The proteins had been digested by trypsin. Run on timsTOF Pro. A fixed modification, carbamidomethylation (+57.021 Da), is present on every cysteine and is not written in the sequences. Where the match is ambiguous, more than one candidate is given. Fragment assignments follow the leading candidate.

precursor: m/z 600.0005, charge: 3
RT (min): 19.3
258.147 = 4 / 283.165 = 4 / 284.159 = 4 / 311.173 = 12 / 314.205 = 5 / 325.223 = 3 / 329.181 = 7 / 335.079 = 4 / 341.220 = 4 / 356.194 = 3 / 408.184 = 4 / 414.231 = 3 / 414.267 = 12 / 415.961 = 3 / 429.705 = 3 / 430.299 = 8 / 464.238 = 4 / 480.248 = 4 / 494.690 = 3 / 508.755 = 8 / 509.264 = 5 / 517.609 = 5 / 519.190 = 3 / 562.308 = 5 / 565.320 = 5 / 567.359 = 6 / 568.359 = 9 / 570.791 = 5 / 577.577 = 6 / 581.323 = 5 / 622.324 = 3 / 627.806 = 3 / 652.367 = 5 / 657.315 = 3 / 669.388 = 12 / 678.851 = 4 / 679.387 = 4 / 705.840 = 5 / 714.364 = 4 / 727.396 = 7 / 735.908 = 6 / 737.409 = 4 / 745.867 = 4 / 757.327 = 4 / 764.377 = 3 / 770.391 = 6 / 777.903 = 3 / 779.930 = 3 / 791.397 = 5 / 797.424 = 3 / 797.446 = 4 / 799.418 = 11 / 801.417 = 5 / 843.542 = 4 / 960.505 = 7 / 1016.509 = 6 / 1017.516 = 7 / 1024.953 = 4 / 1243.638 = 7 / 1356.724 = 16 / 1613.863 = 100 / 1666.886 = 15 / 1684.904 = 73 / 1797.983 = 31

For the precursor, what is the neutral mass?
The m/z less the proton mass (1.00728), all multiplied by 3, is 1796.980 Da.

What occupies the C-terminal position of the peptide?
Lysine, i.e. K.

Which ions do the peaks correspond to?
  430.299 y4
  567.359 y5 +H
  480.248 y8++ +YND
  1016.509 y9 +G
  508.755 y9++
  1243.638 y11 +NL
  622.324 y11++
  1356.724 y12 +L
  1613.863 y15 +GSL
  1684.904 y16 +A
  329.181 b4
  669.388 b7 +LLN
  1666.886 y16-H2O
  311.173 b4-H2O
  652.367 b7-NH3
  1797.983 prec
  314.205 int. SLL
  341.220 int. LLN
  1017.516 y9 isotope

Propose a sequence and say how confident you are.
IAGSLLNLGYNDHGIIK - 0.99

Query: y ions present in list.
y4, y5, y8, y9, y11, y12, y15 and y16.

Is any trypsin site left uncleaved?
None present.

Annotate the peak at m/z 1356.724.
Identity of m/z 1356.724: y12 - the last 12 residues (LNLGYNDHGIIK), charge 1+.

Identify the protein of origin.
Uncharacterized protein YML020W (YML020W, Q03722), residues 536 to 552.